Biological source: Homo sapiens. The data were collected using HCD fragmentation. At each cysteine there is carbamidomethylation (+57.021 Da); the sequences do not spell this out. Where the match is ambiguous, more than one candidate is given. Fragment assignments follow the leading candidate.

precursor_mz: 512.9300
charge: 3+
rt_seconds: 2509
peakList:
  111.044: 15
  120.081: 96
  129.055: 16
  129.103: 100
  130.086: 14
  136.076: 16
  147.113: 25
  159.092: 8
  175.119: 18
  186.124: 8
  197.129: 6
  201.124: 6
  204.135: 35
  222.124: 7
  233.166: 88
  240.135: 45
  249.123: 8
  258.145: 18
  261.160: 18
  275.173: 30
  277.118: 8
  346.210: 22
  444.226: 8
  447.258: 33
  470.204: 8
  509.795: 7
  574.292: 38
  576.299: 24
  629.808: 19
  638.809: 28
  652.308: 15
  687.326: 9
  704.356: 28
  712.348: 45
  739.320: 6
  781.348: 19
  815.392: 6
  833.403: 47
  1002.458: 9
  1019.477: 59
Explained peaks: 147.113 (y1 +K); 204.135 (y2 +G); 275.173 (y3 +A); 346.210 (y4 +A); 447.258 (y5 +T); 576.299 (y6 +E); 704.356 (y7 +Q); 1019.477 (y9 +WE); 574.292 (y10^2 +K); 638.809 (y11^2 +E); 712.348 (y12^2 +F); 261.160 (b2 +LF); 129.103 (y1-H2O); 130.086 (y1-NH3); 186.124 (y2-H2O); 258.145 (y3-NH3); 687.326 (y7-NH3); 815.392 (y8-H2O); 1002.458 (y9-NH3); 629.808 (y11-H2O^2); 233.166 (a2); 249.123 (int FE-CO); 277.118 (int FE); 444.226 (int EKW); 120.081 (F immonium); 159.092 (W immonium)
Leading candidate: LFEKWEQETAAGK (99%)
Modified residues: none; Molecular formula: C70H105N17O22; Share of listed intensity explained: 77%; Cleavages seen: 11 of 12; Source protein: Smoothelin-like protein 2 (SMTNL2, Q2TAL5); Residues: 318-330; Taxon: Homo sapiens; Neutral mass: 1535.768 Da; Residues whose order the peaks leave open: W5-E6